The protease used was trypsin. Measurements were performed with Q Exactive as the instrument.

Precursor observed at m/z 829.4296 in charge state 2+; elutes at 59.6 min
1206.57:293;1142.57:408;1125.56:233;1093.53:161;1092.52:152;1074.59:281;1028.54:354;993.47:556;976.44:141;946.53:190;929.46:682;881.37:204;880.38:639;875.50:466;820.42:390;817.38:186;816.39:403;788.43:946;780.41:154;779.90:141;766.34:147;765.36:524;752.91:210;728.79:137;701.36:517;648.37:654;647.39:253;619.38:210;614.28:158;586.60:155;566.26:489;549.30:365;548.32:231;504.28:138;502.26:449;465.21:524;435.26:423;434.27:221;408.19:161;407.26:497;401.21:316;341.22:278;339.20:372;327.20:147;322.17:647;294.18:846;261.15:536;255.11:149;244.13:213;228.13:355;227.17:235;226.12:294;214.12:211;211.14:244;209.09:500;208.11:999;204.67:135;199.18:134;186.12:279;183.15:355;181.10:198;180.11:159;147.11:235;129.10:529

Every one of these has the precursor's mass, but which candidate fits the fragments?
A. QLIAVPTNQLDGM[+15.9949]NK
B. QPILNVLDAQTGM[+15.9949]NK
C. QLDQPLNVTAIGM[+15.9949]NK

Choice B (QPILNVLDAQTGM[+15.9949]NK). The b and y ion matches total 4 for A, 12 for B and 4 for C.

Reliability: 99%
Fragment ions: 129.10 (y(1)-H2O) | 147.11 (y(1)) | 183.15 (int(PI-CO)) | 186.12 (int(NV-CO)) | 199.18 (int(IL-CO)) | 208.11 (b(2)-H2O) | 209.09 (b(2)-NH3) | 211.14 (int(PI)) | 214.12 (int(NV)) | 226.12 (b(2)) | 227.17 (int(IL)) | 228.13 (int(LN)) | 244.13 (y(2)-NH3) | 261.15 (y(2)) | 322.17 (b(3)-NH3) | 327.20 (int(LNV)) | 339.20 (b(3)) | 341.22 (int(ILN)) | 401.21 (y(4)-CH4SO) | 408.19 (y(3)) | 434.27 (b(4)-H2O) | 435.26 (b(4)-NH3) | 465.21 (y(4)) | 502.26 (y(5)-CH4SO) | 548.32 (b(5)-H2O) | 549.30 (b(5)-NH3) | 566.26 (y(5)) | 647.39 (b(6)-H2O) | 648.37 (b(6)-NH3) | 701.36 (y(7)-CH4SO) | 765.36 (y(7)) | 816.39 (y(8)-CH4SO) | 820.42 (precursor-H2O²⁺) | 875.50 (b(8)-H2O) | 880.38 (y(8)) | 929.46 (y(9)-CH4SO) | 946.53 (b(9)-H2O) | 976.44 (y(9)-NH3) | 993.47 (y(9)) | 1028.54 (y(10)-CH4SO) | 1074.59 (b(10)-H2O) | 1092.52 (y(10)) | 1093.53 (y(10) M+1) | 1142.57 (y(11)-CH4SO) | 1206.57 (y(11))